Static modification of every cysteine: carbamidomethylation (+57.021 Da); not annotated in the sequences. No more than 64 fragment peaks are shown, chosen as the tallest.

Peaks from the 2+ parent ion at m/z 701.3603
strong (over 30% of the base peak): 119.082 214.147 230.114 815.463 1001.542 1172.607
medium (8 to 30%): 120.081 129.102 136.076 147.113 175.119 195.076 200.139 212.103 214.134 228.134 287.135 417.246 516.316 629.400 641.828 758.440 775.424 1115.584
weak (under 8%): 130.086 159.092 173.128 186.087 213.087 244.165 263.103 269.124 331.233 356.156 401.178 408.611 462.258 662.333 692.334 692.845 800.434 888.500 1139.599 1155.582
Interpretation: TQGNWGELVLER
Est. probability: 0.99
Competing matches: none
PTMs: none
Calculated monoisotopic mass: 1400.7048 Da
Explained intensity: 60%
Bonds covered: 9 of 11
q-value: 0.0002
Protein match: DNA recombination protein RmuC family protein (NAMH_0370, B9L835)
Residues: 290-301
Neutral mass: 1400.706 Da
Order not fixed by the main ion series: T1-Q2, L10-E11
Peak labels:
159.092 Imm-W
175.119 y1
186.087 int(QG)
212.103 b2-H2O
213.087 b2-NH3
230.114 b2
269.124 b3-H2O
287.135 b3
401.178 b4
417.246 y3
516.316 y4
629.400 y5
641.828 y11-H2O^2
692.845 parent-NH3^2
758.440 y6
815.463 y7
1001.542 y8
1115.584 y9
1155.582 y10-NH3
1172.607 y10

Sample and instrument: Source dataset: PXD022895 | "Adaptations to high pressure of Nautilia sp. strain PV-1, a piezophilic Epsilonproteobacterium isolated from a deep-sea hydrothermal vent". The sample derives from Nautilia sp. PV-1. The study examines how hydrostatic pressure affects protein expression in a piezophilic, thermophilic, chemolithoautotrophic deep-sea vent bacterium. Cells were grown in a high-pressure continuous culture at high pressure (20 MPa) and low pressure, and in low-pressure batch culture, and compared by label-free spectral-counting proteomics with two biological and two technical replicates. Conditions of this sample: strain: PV-1; material: cells; genome: NZ_CP026530. Enzymatic digestion was performed using trypsin. Instrument | Q Exactive HF.